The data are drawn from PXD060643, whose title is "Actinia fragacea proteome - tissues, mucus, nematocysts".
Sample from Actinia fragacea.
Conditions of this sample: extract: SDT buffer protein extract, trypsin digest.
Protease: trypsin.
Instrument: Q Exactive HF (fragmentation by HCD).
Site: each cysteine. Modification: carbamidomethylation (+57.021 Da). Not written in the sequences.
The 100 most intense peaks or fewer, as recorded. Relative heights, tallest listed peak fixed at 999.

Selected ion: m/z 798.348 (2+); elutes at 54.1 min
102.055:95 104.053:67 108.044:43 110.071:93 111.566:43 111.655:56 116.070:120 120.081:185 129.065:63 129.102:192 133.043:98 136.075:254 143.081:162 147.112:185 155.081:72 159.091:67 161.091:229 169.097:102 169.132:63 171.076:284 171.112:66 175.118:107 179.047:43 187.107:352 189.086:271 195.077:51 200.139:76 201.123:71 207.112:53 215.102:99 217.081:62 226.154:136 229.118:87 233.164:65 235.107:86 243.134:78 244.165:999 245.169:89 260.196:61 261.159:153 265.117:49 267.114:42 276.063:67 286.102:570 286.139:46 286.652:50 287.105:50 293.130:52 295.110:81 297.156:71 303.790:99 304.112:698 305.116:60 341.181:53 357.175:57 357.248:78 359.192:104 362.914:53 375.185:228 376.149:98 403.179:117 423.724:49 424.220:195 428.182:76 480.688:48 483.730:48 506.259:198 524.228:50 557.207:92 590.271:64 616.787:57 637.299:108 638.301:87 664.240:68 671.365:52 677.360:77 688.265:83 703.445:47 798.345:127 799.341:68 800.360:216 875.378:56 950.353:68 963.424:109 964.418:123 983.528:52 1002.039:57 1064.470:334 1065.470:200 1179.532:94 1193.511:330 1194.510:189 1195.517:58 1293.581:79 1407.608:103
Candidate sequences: {"STDVETYYMFDPK": "almost certain, 99%"}
Mods: none | Molecular formula: C72H102N14O25S | Bond coverage: 11 of 12 | From protein: VWFA domain-containing protein (LOC116307829, A0A6P8J883) | Protein positions: 151-163
Marked peaks: y1 147.112; y2 244.165; y3 359.192; y4 506.259; y5 637.299; y6 800.360; y7 963.424; y8 1064.470; y9 1193.511; y11 1407.608; b2 189.086; b3 304.112; b4 403.179; y1-H2O 129.102; y2-H2O 226.154; y3-H2O 341.181; y8-NH3^2 524.228; b2-H2O 171.076; b3-H2O 286.102; a2 161.091; a4 375.185; precursor^2 798.345; DV-CO internal 187.107; VE-CO internal 201.123; DV internal 215.102; TD internal 217.081; VE internal 229.118; TY internal 265.117; YM-CO internal 267.114; YM internal 295.110; TYY internal 428.182; YMFD internal 557.207; imm E 102.055; imm M 104.053; imm F 120.081; imm Y 136.075; y2+i 245.169; b3-H2O+i 287.105; b3+i 305.116; y5+i 638.301; y8+i 1065.470; y9+i 1194.510; y9+2i 1195.517